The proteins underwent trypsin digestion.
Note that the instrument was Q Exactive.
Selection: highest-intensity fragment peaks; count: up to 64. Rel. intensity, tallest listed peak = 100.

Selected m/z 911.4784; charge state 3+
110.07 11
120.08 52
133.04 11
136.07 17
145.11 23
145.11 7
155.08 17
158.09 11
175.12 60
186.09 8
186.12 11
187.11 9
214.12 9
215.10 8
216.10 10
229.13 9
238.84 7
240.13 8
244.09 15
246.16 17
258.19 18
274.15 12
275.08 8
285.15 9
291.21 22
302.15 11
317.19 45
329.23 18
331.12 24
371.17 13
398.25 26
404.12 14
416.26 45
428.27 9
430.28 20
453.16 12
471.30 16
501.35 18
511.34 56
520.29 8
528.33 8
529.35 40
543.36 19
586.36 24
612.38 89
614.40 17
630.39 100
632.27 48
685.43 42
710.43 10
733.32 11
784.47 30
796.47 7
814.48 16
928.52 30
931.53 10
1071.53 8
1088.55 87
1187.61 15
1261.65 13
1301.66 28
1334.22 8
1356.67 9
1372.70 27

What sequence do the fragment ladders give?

From precursor m/z 911.4784 and charge 3+, the neutral mass comes to 2731.413 Da.

We read the y series from the C-terminus, starting from water plus a proton (19.018):
y1 175.12: +156.10 = R
y2 246.16: +71.04 = A
y3 317.19: +71.03 = A
y4 430.28: +113.09 = L/I
y5 543.36: +113.08 = L/I
y6 614.40: +71.04 = A
y7 685.43: +71.03 = A
y8 814.48: +129.05 = E
y9 928.52: +114.04 = N
y10 1088.55: +160.03 = C(+57.02)
y11 1187.61: +99.06 = V
y12 1301.66: +114.05 = N
y13 1372.70: +71.04 = A
Remainder from the last y ion to MH+: 1359.72 = a gap, not read here

b ladder from the N-terminus, baseline proton = 1.007:
b1 258.19: +257.18 = L/I with the terminal +144.10
b2 329.23: +71.04 = A
b3 416.26: +87.03 = S
b4 529.35: +113.09 = L/I
b5 630.39: +101.04 = T
b7 784.47: +154.08 = a mass that would fit G + P
b8 931.53: +147.06 = F
b 1261.65: +330.12 = a gap, not read here

Given the precursor mass, the b ion at 1261.65 and the y ion at 1372.70 break bonds that are 99.08 apart: V

Partial sequence: (itraq4)-LASLT{154.08}F{330.12}VANVC(cam)NEAALLAAR. I and L are not distinguished.

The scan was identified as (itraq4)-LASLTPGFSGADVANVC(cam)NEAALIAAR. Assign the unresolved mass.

154.08: PG, 154.074 by calculation
330.12: SGAD, 330.118 by calculation
Whole peptide: calculated 2731.408 Da, measured 2731.413.

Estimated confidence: confident, 99%
Fragment annotation:
b(5)+ 630.39
b(5)-H2O+ 612.38
y(10)+ 1088.55
y(1)+ 175.12
b(4)-H2O+ 511.34
F immonium 120.08
y(3)+ 317.19
b(3)+ 416.26
y(7)+ 685.43
b(4)+ 529.35
y(9)+ 928.52
b(7)+ 784.47
y(12)+ 1301.66
y(13)+ 1372.70
b(3)-H2O+ 398.25
internal SGAD 331.12
intact tag 145.11
y(4)+ 430.28
y(5)+ 543.36
b(2)+ 329.23
a(4)+ 501.35
b(1)+ 258.19
y(6)+ 614.40
y(2)+ 246.16
internal PG 155.08
y(8)+ 814.48
y(11)+ 1187.61
internal NE 244.09
internal C(cam)NE 404.12
b(12)+ 1261.65
internal PGF 302.15
y(1)-NH3+ 158.09
internal NV-CO 186.12
C(cam) immonium 133.04
internal SGA 216.10
b(8)+ 931.53
y(2)-NH3+ 229.13
internal VAN 285.15
internal NV 214.12
internal DV-CO 187.11
y(10)-NH3+ 1071.53
internal AN 186.09
internal C(cam)N 275.08
internal DV 215.10
y(8)-H2O+ 796.47